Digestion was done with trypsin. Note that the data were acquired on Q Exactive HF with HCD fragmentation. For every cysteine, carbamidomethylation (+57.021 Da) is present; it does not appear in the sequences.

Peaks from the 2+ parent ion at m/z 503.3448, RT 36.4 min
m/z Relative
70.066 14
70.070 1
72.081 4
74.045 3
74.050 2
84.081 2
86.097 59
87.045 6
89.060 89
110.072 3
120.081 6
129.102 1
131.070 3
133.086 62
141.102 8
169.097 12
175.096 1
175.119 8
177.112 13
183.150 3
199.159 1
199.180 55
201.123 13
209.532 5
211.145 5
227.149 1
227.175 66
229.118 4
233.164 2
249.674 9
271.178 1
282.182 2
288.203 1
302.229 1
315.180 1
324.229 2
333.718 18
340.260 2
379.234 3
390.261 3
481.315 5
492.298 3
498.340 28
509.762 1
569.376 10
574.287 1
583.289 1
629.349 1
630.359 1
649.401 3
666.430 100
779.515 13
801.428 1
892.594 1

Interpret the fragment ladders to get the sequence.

Taking the precursor at m/z 503.3448 with its charge of 2+, we get a neutral mass of 1004.675 Da.

y ladder (C-terminus first), start = water + proton (19.018):
y1 175.119: +156.101 = R
y2 288.203: +113.084 = L/I
y4 498.340: +210.137 = a mass that would fit L/I + P
y5 569.376: +71.036 = A
y6 666.430: +97.054 = P
y7 779.515: +113.085 = L/I
y8 892.594: +113.079 = L/I
Taking the last y ion from MH+ leaves 113.09 = L/I

Reading the b ions from the N-terminus, with a proton (1.007) as the start:
b2 227.175: +226.168 = perhaps L/I + L/I
b3 340.260: +113.085 = L/I

These singly charged ions give only part of the sequence: LLLPA[210.137]LR. Mass does not tell L from I, so L stands for either.

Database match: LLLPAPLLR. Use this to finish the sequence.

Gap 210.137 -> PL (210.137)
Total: 1004.675 Da calculated, 1004.675 Da from the precursor.

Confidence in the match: 99%
What each peak is: 70.066 (imm(P)), 86.097 (imm(L/I)), 141.102 (internal-PA-28), 169.097 (internal-PA), 175.119 (y1), 183.150 (internal-LP-28), 199.180 (a2), 211.145 (internal-LP), 227.175 (b2), 249.674 (y4^2), 271.178 (y2-17), 282.182 (internal-LPA), 288.203 (y2), 324.229 (internal-LLP), 333.718 (y6^2), 340.260 (b3), 379.234 (internal-LPAP), 390.261 (y7^2), 481.315 (y4-17), 498.340 (y4), 569.376 (y5), 649.401 (y6-17), 666.430 (y6), 779.515 (y7), 892.594 (y8)